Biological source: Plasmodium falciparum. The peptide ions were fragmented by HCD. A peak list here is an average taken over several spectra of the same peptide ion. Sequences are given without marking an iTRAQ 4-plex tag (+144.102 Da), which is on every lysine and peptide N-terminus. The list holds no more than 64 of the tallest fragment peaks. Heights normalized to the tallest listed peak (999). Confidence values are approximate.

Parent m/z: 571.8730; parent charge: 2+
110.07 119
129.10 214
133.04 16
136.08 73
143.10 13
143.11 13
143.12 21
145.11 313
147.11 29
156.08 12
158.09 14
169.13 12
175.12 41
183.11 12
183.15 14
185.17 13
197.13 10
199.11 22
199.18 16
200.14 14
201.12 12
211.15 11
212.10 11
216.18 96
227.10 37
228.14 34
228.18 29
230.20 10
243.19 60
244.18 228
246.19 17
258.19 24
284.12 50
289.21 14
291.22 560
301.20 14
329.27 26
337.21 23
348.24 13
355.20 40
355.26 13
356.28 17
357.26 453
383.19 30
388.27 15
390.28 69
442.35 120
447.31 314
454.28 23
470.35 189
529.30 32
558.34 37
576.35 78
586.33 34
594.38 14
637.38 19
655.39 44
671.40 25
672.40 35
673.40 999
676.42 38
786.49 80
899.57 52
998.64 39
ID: VLIPEGVK (prob. 99%)
Modifications: only the fixed ones | Molecular formula: C48[13C]6H95N11[15N]2O13 | Stretches of unproven order: none
Peak labels: [(145.11, "whole tag"), (183.15, "internal IP-CO"), (199.11, "internal PE-CO"), (211.15, "internal IP"), (216.18, "a1"), (227.10, "internal PE"), (244.18, "b1"), (284.12, "internal PEG"), (291.22, "y1"), (329.27, "a2"), (337.21, "y5^2"), (357.26, "b2"), (383.19, "internal PEGV"), (390.28, "y2"), (442.35, "a3"), (447.31, "y3"), (470.35, "b3"), (558.34, "y4-H2O"), (576.35, "y4"), (655.39, "y5-H2O"), (673.40, "y5"), (786.49, "y6"), (899.57, "y7")]